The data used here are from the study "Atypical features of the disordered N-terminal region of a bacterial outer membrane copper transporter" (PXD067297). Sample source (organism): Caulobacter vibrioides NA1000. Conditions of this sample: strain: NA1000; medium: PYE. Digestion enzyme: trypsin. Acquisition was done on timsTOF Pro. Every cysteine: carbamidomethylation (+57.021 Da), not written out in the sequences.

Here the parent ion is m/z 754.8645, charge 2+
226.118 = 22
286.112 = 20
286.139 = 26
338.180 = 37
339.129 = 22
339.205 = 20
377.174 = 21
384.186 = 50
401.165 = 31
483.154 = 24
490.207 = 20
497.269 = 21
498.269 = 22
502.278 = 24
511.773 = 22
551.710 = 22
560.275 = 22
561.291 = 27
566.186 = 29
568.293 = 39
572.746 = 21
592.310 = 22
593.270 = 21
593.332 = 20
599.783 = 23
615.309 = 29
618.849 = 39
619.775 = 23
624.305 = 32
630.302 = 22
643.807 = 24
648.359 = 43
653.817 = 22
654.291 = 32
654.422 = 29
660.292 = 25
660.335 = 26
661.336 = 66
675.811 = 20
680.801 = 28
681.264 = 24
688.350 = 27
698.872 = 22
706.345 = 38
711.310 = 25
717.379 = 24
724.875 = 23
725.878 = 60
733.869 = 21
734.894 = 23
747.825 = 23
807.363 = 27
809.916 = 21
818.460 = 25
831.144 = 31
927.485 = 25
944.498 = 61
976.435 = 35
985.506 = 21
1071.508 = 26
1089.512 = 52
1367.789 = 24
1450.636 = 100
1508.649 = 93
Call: GPASALYGSDGLAGSVS, probability 0.70
Observed mass: 1507.714 Da
Ion assignments:
226.118 = 22 <b3>
286.112 = 20 <unknown>
286.139 = 26 <unknown>
338.180 = 37 <unknown>
339.129 = 22 <unknown>
339.205 = 20 <unknown>
377.174 = 21 <unknown>
384.186 = 50 <b5>
401.165 = 31 <unknown>
483.154 = 24 <unknown>
490.207 = 20 <unknown>
497.269 = 21 <b6>
498.269 = 22 <unknown>
502.278 = 24 <unknown>
511.773 = 22 <unknown>
551.710 = 22 <unknown>
560.275 = 22 <unknown>
561.291 = 27 <unknown>
566.186 = 29 <unknown>
568.293 = 39 <unknown>
572.746 = 21 <unknown>
592.310 = 22 <unknown>
593.270 = 21 <unknown>
593.332 = 20 <unknown>
599.783 = 23 <unknown>
615.309 = 29 <unknown>
618.849 = 39 <unknown>
619.775 = 23 <unknown>
624.305 = 32 <unknown>
630.302 = 22 <unknown>
643.807 = 24 <unknown>
648.359 = 43 <unknown>
653.817 = 22 <unknown>
654.291 = 32 <unknown>
654.422 = 29 <unknown>
660.292 = 25 <unknown>
660.335 = 26 <b7>
661.336 = 66 <unknown>
675.811 = 20 <unknown>
680.801 = 28 <unknown>
681.264 = 24 <unknown>
688.350 = 27 <unknown>
698.872 = 22 <unknown>
706.345 = 38 <unknown>
711.310 = 25 <unknown>
717.379 = 24 <unknown>
724.875 = 23 <unknown>
725.878 = 60 <unknown>
733.869 = 21 <unknown>
734.894 = 23 <unknown>
747.825 = 23 <unknown>
807.363 = 27 <unknown>
809.916 = 21 <unknown>
818.460 = 25 <unknown>
831.144 = 31 <unknown>
927.485 = 25 <unknown>
944.498 = 61 <unknown>
976.435 = 35 <b11>
985.506 = 21 <unknown>
1071.508 = 26 <b12-18>
1089.512 = 52 <b12>
1367.789 = 24 <unknown>
1450.636 = 100 <unknown>
1508.649 = 93 <unknown>